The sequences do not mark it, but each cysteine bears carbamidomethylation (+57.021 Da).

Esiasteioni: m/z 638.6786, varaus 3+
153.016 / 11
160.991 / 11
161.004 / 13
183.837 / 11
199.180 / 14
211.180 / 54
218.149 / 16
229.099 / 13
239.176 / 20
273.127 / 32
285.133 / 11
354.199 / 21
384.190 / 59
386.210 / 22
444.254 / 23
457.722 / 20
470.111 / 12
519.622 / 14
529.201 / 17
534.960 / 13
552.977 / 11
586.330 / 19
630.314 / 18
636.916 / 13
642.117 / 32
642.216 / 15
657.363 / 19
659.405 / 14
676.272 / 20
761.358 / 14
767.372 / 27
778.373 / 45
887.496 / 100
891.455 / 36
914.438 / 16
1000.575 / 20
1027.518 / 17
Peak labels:
218.149 → y2
659.405 → y6
887.496 → y8
444.254 → y8++
1000.575 → y9
767.372 → b6
914.438 → b7
1027.518 → b8
Assignment: VLDFEYFLPMLQTVAK
How sure: fairly high
Molecular formula: C92H140N18O24S
Calculated mass: 1913.0009 Da
Matched intensity: 28%
Cleavages seen: 5 of 15
Species: Canis lupus
Measured neutral mass: 1913.014 Da
Order not fixed by the main ion series: V1-Y6, P9-M10, L11-V14, A15-K16

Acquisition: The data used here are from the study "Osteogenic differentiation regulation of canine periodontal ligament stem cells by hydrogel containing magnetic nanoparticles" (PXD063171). The sample was taken from Canis lupus lupus. The study tests whether an injectable silk fibroin hydrogel containing magnetic nanohydroxyapatite and/or osteogenic growth peptide promotes osteogenic differentiation of canine periodontal ligament stem cells. Proteomics of cells cultured with the different hydrogel formulations was used to identify the signalling pathways involved. Protein cleavage by trypsin. Instrument used: Q Exactive.